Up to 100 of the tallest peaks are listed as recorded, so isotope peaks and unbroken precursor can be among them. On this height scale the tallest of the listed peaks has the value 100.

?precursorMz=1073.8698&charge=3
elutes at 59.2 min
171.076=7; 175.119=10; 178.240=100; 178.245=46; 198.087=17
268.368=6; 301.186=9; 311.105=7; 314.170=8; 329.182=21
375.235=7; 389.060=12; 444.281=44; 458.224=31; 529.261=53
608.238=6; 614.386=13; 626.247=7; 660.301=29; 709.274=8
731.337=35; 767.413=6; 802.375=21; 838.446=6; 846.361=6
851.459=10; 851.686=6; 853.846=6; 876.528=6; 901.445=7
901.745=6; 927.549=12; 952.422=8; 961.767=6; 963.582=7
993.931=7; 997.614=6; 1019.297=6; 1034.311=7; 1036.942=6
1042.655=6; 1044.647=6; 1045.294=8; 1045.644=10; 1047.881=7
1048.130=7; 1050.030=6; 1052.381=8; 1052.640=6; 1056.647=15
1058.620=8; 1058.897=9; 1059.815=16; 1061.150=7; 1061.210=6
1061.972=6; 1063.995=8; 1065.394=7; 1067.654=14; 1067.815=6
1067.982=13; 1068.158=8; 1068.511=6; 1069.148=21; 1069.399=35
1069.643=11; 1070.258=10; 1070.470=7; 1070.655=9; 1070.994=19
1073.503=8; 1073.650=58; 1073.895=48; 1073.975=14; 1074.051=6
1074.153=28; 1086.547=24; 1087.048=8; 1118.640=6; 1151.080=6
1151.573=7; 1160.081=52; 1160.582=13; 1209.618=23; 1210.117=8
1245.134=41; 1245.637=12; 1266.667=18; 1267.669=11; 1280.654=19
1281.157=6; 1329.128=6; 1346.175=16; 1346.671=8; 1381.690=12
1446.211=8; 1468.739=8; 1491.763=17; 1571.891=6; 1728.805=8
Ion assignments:
| m/z | ion |
|---|---|
| 444.281 | y4 |
| 614.386 | y6 +GL |
| 927.549 | y9 +EAL |
| 1491.763 | y14 |
| 1086.547 | y21 2+ |
| 1160.081 | y22 2+ +F |
| 1209.618 | y23 2+ +V |
| 1245.134 | y24 2+ +A |
| 1280.654 | y25 2+ +A |
| 1346.175 | y26 2+ +M |
| 1381.690 | y27 2+ +A |
| 1446.211 | y28 2+ +E |
| 329.182 | b3 +[Carbamyl]-TAI |
| 458.224 | b4 +E |
| 529.261 | b5 +A |
| 660.301 | b6 +M |
| 731.337 | b7 +A |
| 802.375 | b8 +A |
| 901.445 | b9 +V |
| 1151.080 | y22-H2O 2+ |
| 198.087 | b2-H2O |
| 301.186 | a3 |
| 314.170 | int AIE |
| 1087.048 | y21 2+ 13C |
| 1151.573 | y22-H2O 2+ 13C |
| 1160.582 | y22 2+ 13C |
| 1210.117 | y23 2+ 13C |
| 1245.637 | y24 2+ 13C |
| 1281.157 | y25 2+ 13C |
| 1346.671 | y26 2+ 13C |
Candidate sequences:
- [Carbamyl]-TAIEAMAAVFGGTQSLHTNSFDEALGLPTVK	low
Observed mass: 3218.588 Da

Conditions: Species of origin: Homo sapiens. Sample details: material: post mortem brain cortex. The sample was digested using trypsin. Recorded with HCD fragmentation (instrument: Orbitrap Fusion Lumos).